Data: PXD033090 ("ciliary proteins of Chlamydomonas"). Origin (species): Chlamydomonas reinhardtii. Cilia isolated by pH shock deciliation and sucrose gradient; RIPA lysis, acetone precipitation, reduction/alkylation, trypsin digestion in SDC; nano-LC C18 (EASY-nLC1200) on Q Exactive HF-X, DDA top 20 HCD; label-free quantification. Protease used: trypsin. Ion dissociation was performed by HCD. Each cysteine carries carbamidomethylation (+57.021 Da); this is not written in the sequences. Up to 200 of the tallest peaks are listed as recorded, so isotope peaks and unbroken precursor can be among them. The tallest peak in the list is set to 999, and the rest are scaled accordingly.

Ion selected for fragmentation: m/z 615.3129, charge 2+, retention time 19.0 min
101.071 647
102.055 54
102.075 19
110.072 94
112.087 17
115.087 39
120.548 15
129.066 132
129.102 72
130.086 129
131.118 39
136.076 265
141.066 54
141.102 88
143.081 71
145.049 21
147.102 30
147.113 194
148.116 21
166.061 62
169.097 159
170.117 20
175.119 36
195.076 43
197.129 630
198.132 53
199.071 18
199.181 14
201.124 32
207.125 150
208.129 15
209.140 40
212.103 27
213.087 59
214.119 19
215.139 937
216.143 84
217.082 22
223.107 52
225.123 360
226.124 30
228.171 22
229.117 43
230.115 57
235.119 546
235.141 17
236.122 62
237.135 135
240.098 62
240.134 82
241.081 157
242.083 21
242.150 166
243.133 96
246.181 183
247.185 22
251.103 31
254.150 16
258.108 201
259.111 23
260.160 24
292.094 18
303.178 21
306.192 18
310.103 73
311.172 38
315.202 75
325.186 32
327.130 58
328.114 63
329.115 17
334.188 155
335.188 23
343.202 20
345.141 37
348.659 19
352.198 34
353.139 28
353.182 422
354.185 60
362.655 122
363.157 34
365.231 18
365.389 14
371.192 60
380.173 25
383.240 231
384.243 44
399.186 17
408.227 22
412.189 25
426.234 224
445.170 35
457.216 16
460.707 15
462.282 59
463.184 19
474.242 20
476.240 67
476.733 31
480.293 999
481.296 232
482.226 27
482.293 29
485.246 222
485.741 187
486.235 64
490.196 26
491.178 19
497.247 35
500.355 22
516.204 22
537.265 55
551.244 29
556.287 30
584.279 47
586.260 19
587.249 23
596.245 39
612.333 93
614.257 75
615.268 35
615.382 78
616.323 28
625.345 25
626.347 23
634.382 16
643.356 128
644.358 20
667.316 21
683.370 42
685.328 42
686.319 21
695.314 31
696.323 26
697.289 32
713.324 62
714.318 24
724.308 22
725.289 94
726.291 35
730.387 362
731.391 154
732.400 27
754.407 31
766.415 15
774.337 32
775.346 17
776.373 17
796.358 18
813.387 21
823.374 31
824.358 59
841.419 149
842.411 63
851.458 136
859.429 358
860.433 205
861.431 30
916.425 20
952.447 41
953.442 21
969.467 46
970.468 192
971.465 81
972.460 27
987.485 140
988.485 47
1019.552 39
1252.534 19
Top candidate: ELQESYPHVK [0.99]
Molecular formula: C55H84N14O18 | Error: +2.0 ppm | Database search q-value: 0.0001 | From protein: Uncharacterized protein (CHLRE_05g233050v5, A8JG73) | Organism: Chlamydomonas reinhardtii
Annotated peaks:
| m/z | ion |
|---|---|
| 480.293 | y4 |
| 215.139 | a2 |
| 101.071 | immonium Q |
| 235.119 | int PH |
| 353.182 | b3-H2O |
| 730.387 | y6 |
| 225.123 | b2-H2O |
| 859.429 | y7 |
| 136.076 | immonium Y |
| 481.296 | y4 isotope |
| 383.240 | y3 |
| 485.246 | y8-H2O 2+ |
| 860.433 | y7 isotope |
| 258.108 | int QE |
| 147.113 | y1 |
| 970.468 | y8-NH3 |
| 246.181 | y2 |
| 242.150 | int LQ |
| 334.188 | int PHV |
| 731.391 | y6 isotope |
| 207.125 | int PH-CO |
| 841.419 | y7-H2O |
| 987.485 | y8 |
| 237.135 | int HV |
| 130.086 | y1-NH3 |
| 643.356 | y5 |
| 243.133 | b2 |
| 110.072 | immonium H |
| 216.143 | a2 isotope |
| 971.465 | y8-NH3 isotope |
| 129.102 | y1-H2O |
| 842.411 | y7-NH3 |
| 240.098 | int QE-H2O |
| 236.122 | int PH isotope |
| 354.185 | b3-H2O isotope |
| 371.192 | b3 |
| 462.282 | y4-H2O |
| 327.130 | int QES-H2O |
| 230.115 | int QE-CO |
| 102.055 | a1 |
| 223.107 | int SY-CO |
| 988.485 | y8 isotope |
| 384.243 | y3 isotope |
| 209.140 | int HV-CO |
| 345.141 | int QES |
| 497.247 | int YPHV |
| 251.103 | int SY |
| 226.124 | b2-H2O isotope |
| 861.431 | y7 2nd isotope |
| 482.226 | b4-H2O |
| 972.460 | y8-NH3 2nd isotope |
| 732.400 | y6 2nd isotope |
| 335.188 | int PHV isotope |
| 259.111 | int QE isotope |
| 247.185 | y2 isotope |
| 228.171 | y2-H2O |
| 217.082 | int ES |
| 148.116 | y1 isotope |
| 644.358 | y5 isotope |
| 102.075 | immonium Q isotope |
| 365.231 | y3-H2O |
| 199.071 | int ES-H2O |
| 208.129 | int PH-CO isotope |